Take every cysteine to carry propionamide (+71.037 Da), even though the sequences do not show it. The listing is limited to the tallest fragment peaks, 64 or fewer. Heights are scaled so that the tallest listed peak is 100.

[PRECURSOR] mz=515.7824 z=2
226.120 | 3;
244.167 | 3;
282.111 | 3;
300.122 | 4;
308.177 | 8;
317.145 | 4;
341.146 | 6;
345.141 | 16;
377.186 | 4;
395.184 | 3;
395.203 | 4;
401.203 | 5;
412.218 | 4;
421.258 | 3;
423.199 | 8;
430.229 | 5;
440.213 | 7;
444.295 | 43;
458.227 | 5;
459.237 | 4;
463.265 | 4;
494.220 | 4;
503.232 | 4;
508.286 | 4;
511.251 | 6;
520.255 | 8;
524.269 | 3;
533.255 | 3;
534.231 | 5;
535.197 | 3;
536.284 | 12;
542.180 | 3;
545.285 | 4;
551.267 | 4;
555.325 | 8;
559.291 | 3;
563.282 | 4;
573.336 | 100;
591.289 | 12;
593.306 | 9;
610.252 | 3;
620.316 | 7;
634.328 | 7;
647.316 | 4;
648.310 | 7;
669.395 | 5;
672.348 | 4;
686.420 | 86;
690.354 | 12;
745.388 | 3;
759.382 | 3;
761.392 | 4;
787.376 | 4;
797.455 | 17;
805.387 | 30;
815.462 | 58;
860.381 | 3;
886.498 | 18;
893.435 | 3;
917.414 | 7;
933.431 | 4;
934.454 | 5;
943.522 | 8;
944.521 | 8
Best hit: SGAELEGLVR [0.99]
Modifications: none; Error: +4.6 ppm; Matched intensity: 59%; Bond coverage: 6 of 9; Protein match: Vesicle-fusing ATPase (NSF, P46459); Species: Homo sapiens; Measured neutral mass: 1029.550 Da; Peptide ends: one end was not made by the enzyme; Residues the ladder does not order: G7-R10
Ion assignments:
226.120 | 3 "unassigned";
244.167 | 3 "unassigned";
282.111 | 3 "unassigned";
300.122 | 4 "unassigned";
308.177 | 8 "unassigned";
317.145 | 4 "a4";
341.146 | 6 "unassigned";
345.141 | 16 "b4";
377.186 | 4 "unassigned";
395.184 | 3 "unassigned";
395.203 | 4 "unassigned";
401.203 | 5 "unassigned";
412.218 | 4 "unassigned";
421.258 | 3 "unassigned";
423.199 | 8 "unassigned";
430.229 | 5 "a5";
440.213 | 7 "b5-H2O";
444.295 | 43 "y4";
458.227 | 5 "b5";
459.237 | 4 "unassigned";
463.265 | 4 "unassigned";
494.220 | 4 "unassigned";
503.232 | 4 "unassigned";
508.286 | 4 "unassigned";
511.251 | 6 "unassigned";
520.255 | 8 "unassigned";
524.269 | 3 "unassigned";
533.255 | 3 "unassigned";
534.231 | 5 "unassigned";
535.197 | 3 "unassigned";
536.284 | 12 "unassigned";
542.180 | 3 "unassigned";
545.285 | 4 "unassigned";
551.267 | 4 "unassigned";
555.325 | 8 "y5-H2O";
559.291 | 3 "unassigned";
563.282 | 4 "unassigned";
573.336 | 100 "y5";
591.289 | 12 "unassigned";
593.306 | 9 "unassigned";
610.252 | 3 "unassigned";
620.316 | 7 "unassigned";
634.328 | 7 "unassigned";
647.316 | 4 "unassigned";
648.310 | 7 "unassigned";
669.395 | 5 "y6-NH3";
672.348 | 4 "unassigned";
686.420 | 86 "y6";
690.354 | 12 "unassigned";
745.388 | 3 "unassigned";
759.382 | 3 "unassigned";
761.392 | 4 "unassigned";
787.376 | 4 "unassigned";
797.455 | 17 "y7-H2O";
805.387 | 30 "unassigned";
815.462 | 58 "y7";
860.381 | 3 "unassigned";
886.498 | 18 "y8";
893.435 | 3 "unassigned";
917.414 | 7 "unassigned";
933.431 | 4 "unassigned";
934.454 | 5 "unassigned";
943.522 | 8 "y9";
944.521 | 8 "y9+i"

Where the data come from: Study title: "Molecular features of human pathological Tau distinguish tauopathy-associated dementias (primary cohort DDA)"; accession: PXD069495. Sample organism: Homo sapiens. Recorded for this sample: material: cerebral cortex; clinical group: chronic traumatic encephalopathy; extract: sarkosyl-insoluble fraction. Proteolysis: trypsin. Spectrometer: timsTOF Pro.